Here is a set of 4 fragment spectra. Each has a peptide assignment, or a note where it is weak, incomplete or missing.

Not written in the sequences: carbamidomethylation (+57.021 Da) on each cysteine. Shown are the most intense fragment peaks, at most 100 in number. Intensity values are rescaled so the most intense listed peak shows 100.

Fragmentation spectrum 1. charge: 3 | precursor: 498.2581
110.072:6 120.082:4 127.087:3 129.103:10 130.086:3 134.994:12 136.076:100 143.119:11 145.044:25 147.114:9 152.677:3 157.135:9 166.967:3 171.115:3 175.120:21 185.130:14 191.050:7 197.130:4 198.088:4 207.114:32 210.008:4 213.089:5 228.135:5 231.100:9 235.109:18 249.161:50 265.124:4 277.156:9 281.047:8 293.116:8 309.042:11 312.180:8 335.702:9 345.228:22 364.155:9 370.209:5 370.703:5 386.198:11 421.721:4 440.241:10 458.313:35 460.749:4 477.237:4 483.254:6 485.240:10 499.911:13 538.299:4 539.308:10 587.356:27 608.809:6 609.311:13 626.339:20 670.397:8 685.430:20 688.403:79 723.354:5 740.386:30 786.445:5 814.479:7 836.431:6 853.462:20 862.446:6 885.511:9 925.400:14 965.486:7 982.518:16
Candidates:
- YIAYELNSVQHR, probability 99%
Chemical formula: C67H101N19O20
Precursor mass error: +3.6 ppm
Backbone bonds with an ion: 9 of 11
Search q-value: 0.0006
Explained peaks: 110.072 [Imm-H], 136.076 [Imm-Y], 175.120 [y1+], 249.161 [a2+], 277.156 [b2+], 312.180 [y2+], 364.155 [int AYE], 440.241 [y3+], 477.237 [int IAYE], 539.308 [y4+], 608.809 [y10++], 609.311 [y5-NH3+], 626.339 [y5+], 723.354 [y6-NH3+], 740.386 [y6+], 853.462 [y7+], 965.486 [y8-NH3+], 982.518 [y8+]

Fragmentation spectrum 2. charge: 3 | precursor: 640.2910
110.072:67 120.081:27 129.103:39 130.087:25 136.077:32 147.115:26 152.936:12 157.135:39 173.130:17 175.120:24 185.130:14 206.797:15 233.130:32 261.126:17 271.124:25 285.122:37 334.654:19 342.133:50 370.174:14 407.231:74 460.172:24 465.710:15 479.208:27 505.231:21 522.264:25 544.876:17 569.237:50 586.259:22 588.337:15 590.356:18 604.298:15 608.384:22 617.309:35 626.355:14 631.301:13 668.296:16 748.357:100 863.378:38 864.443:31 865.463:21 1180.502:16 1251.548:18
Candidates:
- HM(+15.99)FHVAW(+31.99)VDPEDPYK, probability 70%
- HMFH(+15.99)VAW(+31.99)VDPEDPYK, probability 10%
- H(+15.99)MFHVAW(+31.99)VDPEDPYK, probability 5%
Explained peaks, taking the likeliest candidate: 110.072 [Imm-H], 120.081 [Imm-F], 129.103 [y1-H2O+], 130.087 [y1-NH3+], 136.077 [Imm-Y], 147.115 [y1+], 233.130 [int PY-CO], 261.126 [int PY], 285.122 [b4++], 334.654 [b5++], 342.133 [int DPE], 370.174 [b6++], 407.231 [y3+], 479.208 [b7++], 505.231 [y4-NH3+], 522.264 [y4+], 569.237 [b4+], 586.259 [b9++], 668.296 [b5+], 748.357 [y6+], 863.378 [y7+], 1180.502 [y9+], 1251.548 [y10+]

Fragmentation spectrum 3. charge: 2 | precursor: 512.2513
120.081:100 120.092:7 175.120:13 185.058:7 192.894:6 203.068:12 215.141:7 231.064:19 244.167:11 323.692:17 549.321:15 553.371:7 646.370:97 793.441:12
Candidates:
- DDFPNLFR, probability 99%
Chemical formula: C47H66N12O14
Precursor mass error: +5.8 ppm
Backbone bonds with an ion: 4 of 7
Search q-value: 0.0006
Explained peaks: 120.081 [Imm-F], 175.120 [y1+], 203.068 [a2+], 231.064 [b2+], 323.692 [y5++], 549.321 [y4+], 646.370 [y5+], 793.441 [y6+]

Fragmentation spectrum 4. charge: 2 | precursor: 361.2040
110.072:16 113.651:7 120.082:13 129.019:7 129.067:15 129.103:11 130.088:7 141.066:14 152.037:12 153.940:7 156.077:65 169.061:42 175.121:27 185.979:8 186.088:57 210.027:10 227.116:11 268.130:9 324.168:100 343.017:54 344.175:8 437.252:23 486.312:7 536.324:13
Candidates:
- GQVLPAH, probability 99%
Chemical formula: C32H52N10O9
Precursor mass error: +2.2 ppm
Backbone bonds with an ion: 5 of 6
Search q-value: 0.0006
Explained peaks: 110.072 [Imm-H], 156.077 [y1+], 169.061 [b2-NH3+], 186.088 [b2+], 227.116 [y2+], 268.130 [b3-NH3+], 324.168 [y3+], 437.252 [y4+], 536.324 [y5+]

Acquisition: The sample material stems from Homo sapiens. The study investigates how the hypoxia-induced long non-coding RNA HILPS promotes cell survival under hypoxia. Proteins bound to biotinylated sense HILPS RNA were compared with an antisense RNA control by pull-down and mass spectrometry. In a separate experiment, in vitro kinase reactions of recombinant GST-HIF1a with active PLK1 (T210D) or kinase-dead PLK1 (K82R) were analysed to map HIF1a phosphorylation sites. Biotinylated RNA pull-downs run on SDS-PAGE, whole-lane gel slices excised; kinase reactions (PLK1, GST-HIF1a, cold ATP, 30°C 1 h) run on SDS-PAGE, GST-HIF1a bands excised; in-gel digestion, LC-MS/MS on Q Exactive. Proteins were digested with trypsin. Measured on Q Exactive (HCD).